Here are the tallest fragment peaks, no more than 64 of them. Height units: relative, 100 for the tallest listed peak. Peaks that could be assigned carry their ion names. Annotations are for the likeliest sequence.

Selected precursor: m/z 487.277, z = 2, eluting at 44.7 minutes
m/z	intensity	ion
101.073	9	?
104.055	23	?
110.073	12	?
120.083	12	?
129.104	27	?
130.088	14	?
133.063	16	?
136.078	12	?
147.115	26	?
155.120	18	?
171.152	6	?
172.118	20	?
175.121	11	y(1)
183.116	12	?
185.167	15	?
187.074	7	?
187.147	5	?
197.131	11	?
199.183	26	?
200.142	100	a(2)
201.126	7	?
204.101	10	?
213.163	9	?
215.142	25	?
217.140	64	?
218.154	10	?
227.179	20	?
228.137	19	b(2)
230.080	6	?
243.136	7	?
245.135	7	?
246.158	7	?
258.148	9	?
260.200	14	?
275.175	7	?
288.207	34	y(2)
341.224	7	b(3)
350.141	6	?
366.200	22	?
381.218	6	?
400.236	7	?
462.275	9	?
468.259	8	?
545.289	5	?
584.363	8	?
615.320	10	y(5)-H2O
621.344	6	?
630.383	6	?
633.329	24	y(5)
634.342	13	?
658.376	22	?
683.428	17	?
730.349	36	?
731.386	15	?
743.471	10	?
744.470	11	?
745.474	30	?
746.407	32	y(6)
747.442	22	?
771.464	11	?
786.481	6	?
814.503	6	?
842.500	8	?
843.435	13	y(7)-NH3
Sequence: INIEESIR
Assignment confidence: 0.60
Neutral mass: 972.539 Da

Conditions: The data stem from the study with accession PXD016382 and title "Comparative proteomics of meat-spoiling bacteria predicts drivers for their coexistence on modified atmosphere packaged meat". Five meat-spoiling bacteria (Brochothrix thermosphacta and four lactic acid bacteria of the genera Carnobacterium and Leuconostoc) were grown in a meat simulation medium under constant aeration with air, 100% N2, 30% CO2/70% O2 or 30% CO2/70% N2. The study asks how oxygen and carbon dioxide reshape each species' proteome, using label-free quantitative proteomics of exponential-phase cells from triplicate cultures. The sample: material: bacterial cells; medium: meat simulation medium; time: exponential growth phase. The proteins underwent trypsin digestion. For these measurements the instrument was Q Exactive HF-X and fragmentation was done by HCD.